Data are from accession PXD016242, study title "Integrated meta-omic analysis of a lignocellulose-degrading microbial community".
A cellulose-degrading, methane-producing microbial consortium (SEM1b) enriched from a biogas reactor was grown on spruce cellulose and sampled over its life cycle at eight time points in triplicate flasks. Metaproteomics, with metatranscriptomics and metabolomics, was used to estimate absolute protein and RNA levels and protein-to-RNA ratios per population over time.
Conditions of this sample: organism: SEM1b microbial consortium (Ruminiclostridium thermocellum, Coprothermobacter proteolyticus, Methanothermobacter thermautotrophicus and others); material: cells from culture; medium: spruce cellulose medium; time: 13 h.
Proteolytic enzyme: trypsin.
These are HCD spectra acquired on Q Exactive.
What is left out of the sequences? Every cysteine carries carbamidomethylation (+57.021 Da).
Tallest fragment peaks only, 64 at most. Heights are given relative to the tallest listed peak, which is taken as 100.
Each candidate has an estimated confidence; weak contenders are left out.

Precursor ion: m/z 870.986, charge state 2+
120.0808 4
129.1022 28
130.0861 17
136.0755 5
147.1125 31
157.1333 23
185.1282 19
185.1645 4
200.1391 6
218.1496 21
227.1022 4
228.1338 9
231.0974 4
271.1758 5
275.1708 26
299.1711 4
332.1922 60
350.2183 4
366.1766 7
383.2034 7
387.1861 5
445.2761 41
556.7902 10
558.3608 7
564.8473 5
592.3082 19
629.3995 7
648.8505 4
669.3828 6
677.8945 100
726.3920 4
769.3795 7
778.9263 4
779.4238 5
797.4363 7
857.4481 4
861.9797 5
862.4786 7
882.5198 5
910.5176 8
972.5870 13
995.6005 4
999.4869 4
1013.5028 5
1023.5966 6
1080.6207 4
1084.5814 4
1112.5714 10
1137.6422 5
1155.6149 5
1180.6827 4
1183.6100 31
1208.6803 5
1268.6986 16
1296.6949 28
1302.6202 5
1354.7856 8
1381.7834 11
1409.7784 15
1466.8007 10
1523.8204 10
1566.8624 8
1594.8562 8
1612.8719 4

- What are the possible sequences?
  ALSN[Deamidated]PERPFVAILGGAK
Match confidence: 95%
Also possible: -

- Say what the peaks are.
  imm(F) 120.0808, y1-18 129.1022, y1-17 130.0861, y1 147.1125, a2 157.1333, b2 185.1282, y2-18 200.1391, y2 218.1496, internal-PE 227.1022, internal-LGG 228.1338, y3 275.1708, internal-LGGA 299.1711, y4 332.1922, internal-PER 383.2034, b4 387.1861, y5 445.2761, b10^2 556.7902, y6 558.3608, y11^2 564.8473, b11^2 592.3082, y7 629.3995, b12^2 648.8505, y13-17^2 669.3828, y13^2 677.8945, internal-PERPFV 726.3920, b7 769.3795, y15^2 778.9263, y15^2 isotope 779.4238, precursor-18^2 861.9797, precursor-17^2 862.4786, y10 972.5870, b9 1013.5028, a10 1084.5814, b10 1112.5714, a11 1155.6149, b11 1183.6100, a12 1268.6986, b12 1296.6949, y13 1354.7856, a13 1381.7834, b13 1409.7784, b14 1466.8007, b15 1523.8204, a16 1566.8624, b16 1594.8562

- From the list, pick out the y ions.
  y1, y2, y3, y4, y5, y6, y7, y10, y11, y13 and y15.

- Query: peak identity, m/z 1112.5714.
  Assignment for m/z 1112.5714: b10, i.e. the first 10 residues (ALSNPERPFV), charge 1+.

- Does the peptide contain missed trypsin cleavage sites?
  No missed sites.